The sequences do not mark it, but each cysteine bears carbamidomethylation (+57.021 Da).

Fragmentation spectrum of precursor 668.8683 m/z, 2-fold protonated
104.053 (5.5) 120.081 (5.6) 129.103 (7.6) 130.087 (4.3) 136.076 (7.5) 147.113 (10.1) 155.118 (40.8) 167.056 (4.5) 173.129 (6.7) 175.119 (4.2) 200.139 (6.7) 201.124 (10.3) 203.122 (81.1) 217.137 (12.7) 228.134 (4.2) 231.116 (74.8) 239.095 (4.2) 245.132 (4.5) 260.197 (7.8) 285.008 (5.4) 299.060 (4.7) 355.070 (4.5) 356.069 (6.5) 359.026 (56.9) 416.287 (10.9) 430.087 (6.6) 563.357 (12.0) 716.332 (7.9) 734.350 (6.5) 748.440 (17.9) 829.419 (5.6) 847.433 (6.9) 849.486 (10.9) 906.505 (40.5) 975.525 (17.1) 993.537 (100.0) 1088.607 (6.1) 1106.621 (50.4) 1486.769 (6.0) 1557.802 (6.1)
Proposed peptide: VMISGTGQFGVIK - 99%
Mods: none
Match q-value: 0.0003
Taxon: Enterobacter cloacae
Precursor neutral mass: 1335.722 Da
Residues whose order the peaks leave open: V1-M2, G7-Q8, G10-V11
Fragment matches: 147.113 [y1], 260.197 [y2], 416.287 [y4], 563.357 [y5], 748.440 [y7], 849.486 [y8], 906.505 [y9], 993.537 [y10], 1106.621 [y11], 231.116 [b2], 129.103 [y1-H2O], 130.087 [y1-NH3], 975.525 [y10-H2O], 1088.607 [y11-H2O], 203.122 [a2], 173.129 [int. IS-CO], 201.124 [int. IS], 217.137 [int. MI-CO], 245.132 [int. MI], 104.053 [Imm-M], 120.081 [Imm-F]

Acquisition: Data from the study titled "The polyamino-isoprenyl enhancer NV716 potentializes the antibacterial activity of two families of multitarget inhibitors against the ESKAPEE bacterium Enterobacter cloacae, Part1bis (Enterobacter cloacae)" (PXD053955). organism=Enterobacter cloacae. Sample conditions: strain: ATCC 23355; material: cell lysate; extract: streptavidin enrichment of click-labelled proteins. Cleaved with trypsin. Mass spectrometer: Q Exactive Plus. These are deconvoluted peaks, so an ion of higher charge, the precursor included, can appear at its 1+ m/z.